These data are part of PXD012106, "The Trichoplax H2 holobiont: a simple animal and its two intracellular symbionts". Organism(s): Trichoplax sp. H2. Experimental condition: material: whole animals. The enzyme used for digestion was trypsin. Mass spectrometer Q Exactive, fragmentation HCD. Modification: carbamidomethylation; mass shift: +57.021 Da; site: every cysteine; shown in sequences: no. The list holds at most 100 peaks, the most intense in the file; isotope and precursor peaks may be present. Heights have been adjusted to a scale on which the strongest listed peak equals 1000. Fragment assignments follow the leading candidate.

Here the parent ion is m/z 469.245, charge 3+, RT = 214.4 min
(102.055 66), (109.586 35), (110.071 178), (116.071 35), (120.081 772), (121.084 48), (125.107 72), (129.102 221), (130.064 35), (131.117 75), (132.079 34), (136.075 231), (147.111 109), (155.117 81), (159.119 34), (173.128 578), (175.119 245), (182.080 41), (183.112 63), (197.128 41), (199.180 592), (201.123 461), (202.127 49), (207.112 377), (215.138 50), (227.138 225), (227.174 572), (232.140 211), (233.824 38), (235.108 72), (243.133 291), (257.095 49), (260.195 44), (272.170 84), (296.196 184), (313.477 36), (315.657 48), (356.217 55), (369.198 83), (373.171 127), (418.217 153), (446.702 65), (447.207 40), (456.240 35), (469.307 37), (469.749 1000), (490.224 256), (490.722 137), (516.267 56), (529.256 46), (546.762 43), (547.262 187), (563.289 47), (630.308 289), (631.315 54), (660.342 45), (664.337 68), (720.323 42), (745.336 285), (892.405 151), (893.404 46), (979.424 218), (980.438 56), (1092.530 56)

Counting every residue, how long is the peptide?
Length: 13 residues.

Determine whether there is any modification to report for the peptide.
No modification to report.

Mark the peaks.
120.081 (immonium F); 199.180 (int IL-CO); 173.128 (a2); 227.174 (int IL); 201.123 (b2); 207.112 (int SF-CO); 630.308 (y6); 745.336 (y7); 490.224 (y9++); 175.119 (y1); 979.424 (y9); 232.140 (y2); 296.196 (b3-H2O); 110.071 (immonium H); 892.405 (y8); 490.722 (y9++ isotope); 373.171 (y7++); 369.198 (y3); 235.108 (int SF); 446.702 (y8++); 183.112 (b2-H2O); 1092.530 (y10); 516.267 (y4); 631.315 (y6 isotope); 202.127 (b2 isotope); 315.657 (y6++); 121.084 (immonium F isotope); 893.404 (y8 isotope); 546.762 (y10++); 447.207 (y8++ isotope)

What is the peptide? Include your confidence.
LSILSFDGGFHGR
Est. probability: 0.99

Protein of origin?
(S)-3-amino-2-methylpropionate transaminase (TRIADDRAFT_60215, B3S7M1, Trichoplax adhaerens), residues 215 to 227.

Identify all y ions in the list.
y1, y2, y3, y4, y6, y7, y8, y9 and y10.